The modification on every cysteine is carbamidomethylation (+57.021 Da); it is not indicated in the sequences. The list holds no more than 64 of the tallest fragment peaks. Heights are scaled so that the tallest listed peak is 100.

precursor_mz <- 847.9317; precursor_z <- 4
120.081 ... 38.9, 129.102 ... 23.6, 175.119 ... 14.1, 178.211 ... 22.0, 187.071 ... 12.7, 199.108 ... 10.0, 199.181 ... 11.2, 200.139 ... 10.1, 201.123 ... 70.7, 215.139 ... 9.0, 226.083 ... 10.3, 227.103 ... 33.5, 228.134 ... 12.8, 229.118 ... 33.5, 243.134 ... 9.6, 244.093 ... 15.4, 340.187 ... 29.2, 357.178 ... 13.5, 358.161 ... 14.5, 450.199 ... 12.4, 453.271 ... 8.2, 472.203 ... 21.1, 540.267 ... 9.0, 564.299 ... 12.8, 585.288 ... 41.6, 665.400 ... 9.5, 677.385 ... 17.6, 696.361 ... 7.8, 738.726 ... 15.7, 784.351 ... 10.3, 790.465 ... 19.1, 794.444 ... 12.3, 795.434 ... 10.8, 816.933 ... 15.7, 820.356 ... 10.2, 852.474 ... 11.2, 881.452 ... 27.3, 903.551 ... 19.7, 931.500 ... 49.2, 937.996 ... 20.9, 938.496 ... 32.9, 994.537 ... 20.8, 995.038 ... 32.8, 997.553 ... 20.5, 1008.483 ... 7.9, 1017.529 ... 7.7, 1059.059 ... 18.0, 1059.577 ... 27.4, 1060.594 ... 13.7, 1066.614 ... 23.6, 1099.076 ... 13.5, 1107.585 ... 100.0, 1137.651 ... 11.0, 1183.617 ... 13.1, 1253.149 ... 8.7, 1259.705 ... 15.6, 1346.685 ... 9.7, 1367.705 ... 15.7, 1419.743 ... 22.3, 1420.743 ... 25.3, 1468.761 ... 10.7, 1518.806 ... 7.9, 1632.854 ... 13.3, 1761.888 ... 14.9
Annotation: y1 at 175.119 | y5 at 665.400 | y6 at 794.444 | y7 at 931.500 | y10 at 1259.705 | y11 at 1419.743 | y12 at 1518.806 | y13 at 1632.854 | y13++ at 816.933 | y14 at 1761.888 | y14++ at 881.452 | y15++ at 937.996 | y16++ at 994.537 | y17++ at 1059.059 | y18++ at 1107.585 | y18+++ at 738.726 | y21++ at 1253.149 | b2 at 229.118 | b3 at 358.161 | b4 at 472.203 | b5 at 585.288 | y18-NH3++ at 1099.076 | a2 at 201.123 | int(GE) at 187.071 | int(PE-CO) at 199.108 | int(NL-CO) at 200.139 | int(TL) at 215.139 | int(EN-H2O) at 226.083 | int(PE) at 227.103 | int(NL) at 228.134 | int(IE) at 243.134 | int(EN) at 244.093 | int(PEL) at 340.187 | int(IEN) at 357.178 | int(PELI) at 453.271 | int(PELIEN) at 696.361 | imm F at 120.081 | y6 isotope at 795.434 | y15++ isotope at 938.496 | y16++ isotope at 995.038 | y17++ isotope at 1059.577 | y11 isotope at 1420.743
Likeliest peptide: DIENLIGESGFPELIENVCSLKHEYTLIR, probability 99%
Calculated monoisotopic mass: 3387.7021 Da; Measured neutral mass: 3387.698 Da

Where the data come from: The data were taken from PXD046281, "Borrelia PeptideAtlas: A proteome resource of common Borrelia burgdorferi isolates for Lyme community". Organism: Borreliella burgdorferi. Recorded for this sample: run type: fraction series; strain: B31-5A4; extract: total proteome, high pH reversed-phase fractionation; fraction: fraction 7.